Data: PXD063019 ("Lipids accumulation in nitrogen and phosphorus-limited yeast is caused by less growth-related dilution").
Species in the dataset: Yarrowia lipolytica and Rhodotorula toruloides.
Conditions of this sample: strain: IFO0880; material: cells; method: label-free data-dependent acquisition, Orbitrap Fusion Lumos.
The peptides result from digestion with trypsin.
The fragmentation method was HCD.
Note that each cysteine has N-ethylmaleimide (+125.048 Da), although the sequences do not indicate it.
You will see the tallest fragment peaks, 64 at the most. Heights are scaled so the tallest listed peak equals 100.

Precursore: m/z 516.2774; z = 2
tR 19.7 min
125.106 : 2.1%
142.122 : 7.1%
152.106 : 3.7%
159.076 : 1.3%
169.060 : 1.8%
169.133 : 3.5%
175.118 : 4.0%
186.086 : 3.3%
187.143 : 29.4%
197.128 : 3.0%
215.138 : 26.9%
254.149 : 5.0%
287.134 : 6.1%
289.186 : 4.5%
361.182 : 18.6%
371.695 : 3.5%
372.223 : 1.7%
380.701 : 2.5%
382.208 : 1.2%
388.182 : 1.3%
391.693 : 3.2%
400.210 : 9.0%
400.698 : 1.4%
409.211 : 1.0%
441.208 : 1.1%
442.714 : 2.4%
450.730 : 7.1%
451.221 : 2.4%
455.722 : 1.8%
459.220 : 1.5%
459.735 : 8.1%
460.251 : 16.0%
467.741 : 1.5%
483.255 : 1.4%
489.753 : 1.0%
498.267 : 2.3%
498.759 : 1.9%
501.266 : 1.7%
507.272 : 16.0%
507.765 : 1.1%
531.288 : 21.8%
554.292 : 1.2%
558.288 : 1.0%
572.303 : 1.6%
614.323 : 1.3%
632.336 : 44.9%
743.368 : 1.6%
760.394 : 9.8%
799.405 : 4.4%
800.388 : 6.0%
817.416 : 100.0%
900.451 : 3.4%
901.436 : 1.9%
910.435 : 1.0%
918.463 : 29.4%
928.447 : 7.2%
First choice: LTGQTAVGER - very high, 99%
PTMs: none | Error: -0.5 ppm | Intensity explained: 89% | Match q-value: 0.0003 | Order not fixed by the main ion series: G8-E9
Fragment ions:
125.106 : 2.1% [unassigned]
142.122 : 7.1% [unassigned]
152.106 : 3.7% [unassigned]
159.076 : 1.3% [int(TG)]
169.060 : 1.8% [unassigned]
169.133 : 3.5% [unassigned]
175.118 : 4.0% [y1]
186.086 : 3.3% [int(GQ)]
187.143 : 29.4% [a2]
197.128 : 3.0% [b2-H2O]
215.138 : 26.9% [b2]
254.149 : 5.0% [b3-H2O]
287.134 : 6.1% [y2-NH3]
289.186 : 4.5% [unassigned]
361.182 : 18.6% [y3]
371.695 : 3.5% [y7-H2O 2+]
372.223 : 1.7% [unassigned]
380.701 : 2.5% [y7 2+]
382.208 : 1.2% [b4-H2O]
388.182 : 1.3% [int(TGQT)]
391.693 : 3.2% [unassigned]
400.210 : 9.0% [y8-H2O 2+]
400.698 : 1.4% [y8-NH3 2+]
409.211 : 1.0% [y8 2+]
441.208 : 1.1% [unassigned]
442.714 : 2.4% [unassigned]
450.730 : 7.1% [y9-H2O 2+]
451.221 : 2.4% [y9-NH3 2+]
455.722 : 1.8% [unassigned]
459.220 : 1.5% [unassigned]
459.735 : 8.1% [y9 2+]
460.251 : 16.0% [y4]
467.741 : 1.5% [unassigned]
483.255 : 1.4% [b5-H2O]
489.753 : 1.0% [unassigned]
498.267 : 2.3% [unassigned]
498.759 : 1.9% [unassigned]
501.266 : 1.7% [b5]
507.272 : 16.0% [parent-H2O 2+]
507.765 : 1.1% [parent-NH3 2+]
531.288 : 21.8% [y5]
554.292 : 1.2% [b6-H2O]
558.288 : 1.0% [unassigned]
572.303 : 1.6% [b6]
614.323 : 1.3% [y6-H2O]
632.336 : 44.9% [y6]
743.368 : 1.6% [y7-NH3]
760.394 : 9.8% [y7]
799.405 : 4.4% [y8-H2O]
800.388 : 6.0% [y8-NH3]
817.416 : 100.0% [y8]
900.451 : 3.4% [y9-H2O]
901.436 : 1.9% [y9-NH3]
910.435 : 1.0% [unassigned]
918.463 : 29.4% [y9]
928.447 : 7.2% [unassigned]